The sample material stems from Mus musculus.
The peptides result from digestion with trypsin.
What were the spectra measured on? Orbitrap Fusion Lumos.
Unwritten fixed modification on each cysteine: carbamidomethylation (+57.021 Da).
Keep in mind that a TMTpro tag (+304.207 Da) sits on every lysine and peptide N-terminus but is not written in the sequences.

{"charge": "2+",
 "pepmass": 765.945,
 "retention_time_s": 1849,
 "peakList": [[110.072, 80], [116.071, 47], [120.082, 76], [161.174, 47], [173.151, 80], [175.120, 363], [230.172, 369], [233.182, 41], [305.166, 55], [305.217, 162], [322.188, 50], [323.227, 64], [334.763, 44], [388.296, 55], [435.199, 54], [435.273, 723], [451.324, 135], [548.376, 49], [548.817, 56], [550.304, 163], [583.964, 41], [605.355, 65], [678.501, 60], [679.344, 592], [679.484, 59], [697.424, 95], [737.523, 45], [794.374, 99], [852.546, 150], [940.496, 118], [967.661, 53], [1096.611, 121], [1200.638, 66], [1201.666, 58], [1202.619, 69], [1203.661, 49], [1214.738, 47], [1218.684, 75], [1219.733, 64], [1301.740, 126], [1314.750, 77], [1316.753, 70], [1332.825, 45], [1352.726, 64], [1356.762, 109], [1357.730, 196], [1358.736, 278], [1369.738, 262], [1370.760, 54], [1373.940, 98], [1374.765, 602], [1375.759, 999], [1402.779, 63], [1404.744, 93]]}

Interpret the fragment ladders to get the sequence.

Precursor m/z = 765.945, charge = 2+, neutral mass = 1529.875 Da.

Reading from the C-terminal end, the y series starts at water plus a proton (19.018):
y1 175.120: +156.102 = R
y2 322.188: +147.068 = F
y3 435.273: +113.085 = L/I
y4 550.304: +115.031 = D
y5 679.344: +129.040 = E
y6 794.374: +115.030 = D
Remainder from the last y ion to MH+: 736.51 = K(+304.21) with the terminal +304.21

The b series goes from the N-terminus, and its starting value is a proton (1.007):
b1 737.523: +736.516 = K(+304.21) with the terminal +304.21
b2 852.546: +115.023 = D
b4 1096.611: +244.065 = perhaps D + E (order unknown)
b6 1356.762: +260.151 = perhaps F + L/I (order unknown)
Gap from the last b ion to MH+ - H2O: 156.11 = R

The match is KDEDLFR (calculated mass 1529.870 Da). Note that the steps do not separate L from I.

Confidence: near certain, 99%
Fragment assignments: 175.120: y1, 322.188: y2, 435.273: y3, 550.304: y4, 679.344: y5, 794.374: y6, 737.523: b1, 852.546: b2, 1096.611: b4, 548.817: b4++, 605.355: b5++, 1356.762: b6, 305.166: y2-NH3, 120.082: immonium F, 305.217: tag ion